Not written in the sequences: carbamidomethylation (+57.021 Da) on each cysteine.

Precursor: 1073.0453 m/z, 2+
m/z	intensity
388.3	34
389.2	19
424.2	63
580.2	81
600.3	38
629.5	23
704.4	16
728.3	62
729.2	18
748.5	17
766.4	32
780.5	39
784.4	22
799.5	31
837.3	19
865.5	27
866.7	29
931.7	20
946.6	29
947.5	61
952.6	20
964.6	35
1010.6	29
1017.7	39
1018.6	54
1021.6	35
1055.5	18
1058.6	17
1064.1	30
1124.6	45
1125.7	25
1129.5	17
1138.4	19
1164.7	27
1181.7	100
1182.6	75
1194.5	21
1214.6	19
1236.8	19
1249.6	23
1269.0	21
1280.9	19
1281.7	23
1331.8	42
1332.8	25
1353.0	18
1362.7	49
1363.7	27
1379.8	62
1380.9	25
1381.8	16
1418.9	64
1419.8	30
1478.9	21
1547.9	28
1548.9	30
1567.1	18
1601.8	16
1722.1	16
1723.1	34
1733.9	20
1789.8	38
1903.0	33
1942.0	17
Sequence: FSFTALVVVGDGN[+0.9840]GTVGVGYGK [highly likely]
Modifications: deamidation on N13
Molecular formula: C98H149N23O31
Calculated monoisotopic mass: 2144.0790 Da
Precursor mass error: -1.4 ppm
Explained intensity: 44%
Bonds covered: 11 of 21
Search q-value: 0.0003
Protein: Small ribosomal subunit protein uS5 (rpsE, U1ETP5)
Residues: 52-73
Taxon: Cutibacterium granulosum
Marked peaks: {"424.2": "y4", "580.2": "y6", "748.5": "b7-H2O", "766.4": "b7", "780.5": "y8", "837.3": "y9", "865.5": "b8", "946.6": "b9-H2O", "952.6": "y10", "964.6": "b9", "1021.6": "b10", "1064.1": "precursor-H2O 2+", "1124.6": "y12", "1125.7": "y12 M+1", "1181.7": "y13", "1182.6": "y13 M+1", "1362.7": "y15-NH3", "1363.7": "y15-NH3 M+1", "1379.8": "y15", "1380.9": "y15 M+1", "1478.9": "y16", "1547.9": "b16-H2O", "1942.0": "b20"}

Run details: The sample material stems from Cutibacterium granulosum DSM 20700. The enzyme used for digestion was trypsin. Spectra were acquired by CID fragmentation; the instrument was Orbitrap Fusion Lumos. Low-resolution MS/MS; allow 0.5 m/z on fragment masses.